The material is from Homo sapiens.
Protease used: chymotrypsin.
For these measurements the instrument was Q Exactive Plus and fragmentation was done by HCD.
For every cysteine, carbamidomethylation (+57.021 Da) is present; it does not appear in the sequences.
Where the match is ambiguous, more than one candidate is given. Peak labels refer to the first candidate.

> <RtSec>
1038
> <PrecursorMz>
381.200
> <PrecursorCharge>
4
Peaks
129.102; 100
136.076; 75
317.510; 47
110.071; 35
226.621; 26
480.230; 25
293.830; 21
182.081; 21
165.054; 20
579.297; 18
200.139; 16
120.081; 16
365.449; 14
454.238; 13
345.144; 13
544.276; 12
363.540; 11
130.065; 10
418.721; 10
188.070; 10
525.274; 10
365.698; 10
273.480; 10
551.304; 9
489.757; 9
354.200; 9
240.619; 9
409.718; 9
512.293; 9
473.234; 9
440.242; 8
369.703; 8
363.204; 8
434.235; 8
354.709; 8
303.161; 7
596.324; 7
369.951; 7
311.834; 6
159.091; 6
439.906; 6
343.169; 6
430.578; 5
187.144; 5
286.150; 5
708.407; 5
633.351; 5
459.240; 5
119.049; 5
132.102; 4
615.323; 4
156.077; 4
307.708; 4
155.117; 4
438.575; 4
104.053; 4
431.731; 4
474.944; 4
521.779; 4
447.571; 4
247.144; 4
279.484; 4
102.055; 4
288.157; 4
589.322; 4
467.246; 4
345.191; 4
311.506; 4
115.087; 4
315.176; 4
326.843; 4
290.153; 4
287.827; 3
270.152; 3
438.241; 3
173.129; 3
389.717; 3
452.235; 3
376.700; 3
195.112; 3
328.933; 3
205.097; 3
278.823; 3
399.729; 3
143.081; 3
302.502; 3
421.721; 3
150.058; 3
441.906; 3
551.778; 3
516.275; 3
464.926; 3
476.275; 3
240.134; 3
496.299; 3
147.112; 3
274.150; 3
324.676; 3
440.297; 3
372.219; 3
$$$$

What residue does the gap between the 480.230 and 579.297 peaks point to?
It works out to 99.067, which fits valine (V) (residue mass 99.068).

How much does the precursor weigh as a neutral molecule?
1520.771 Da, calculated as (m/z − 1.00728) × 4.

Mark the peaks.
imm(E) (102.055); imm(H) (110.071); imm(Y) (136.076); y1 (182.081); b4++ (240.619); b7+++ (279.484); b2 (286.150); b5++ (290.153); b8+++ (303.161); a3 (315.176); b9+++ (326.843); b3 (343.169); y2 (345.144); b6-H2O++ (345.191); b6++ (354.200); internal-AKY (363.204); p-H2O++++ (376.700); b7-H2O++ (409.718); b7++ (418.721); internal-AAKY (434.235); b12+++ (447.571); a4 (452.235); b8++ (454.238); y3 (473.234); b4 (480.230); b9++ (489.757); b10-H2O++ (516.275); y9++ (521.779); b10++ (525.274); y4 (544.276); a5 (551.304); b5 (579.297); b11++ (589.322)

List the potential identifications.
REGHVKEAAAKYY (confidence 99%)

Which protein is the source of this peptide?
AH receptor-interacting protein (AIP, O00170), residues 191 to 203.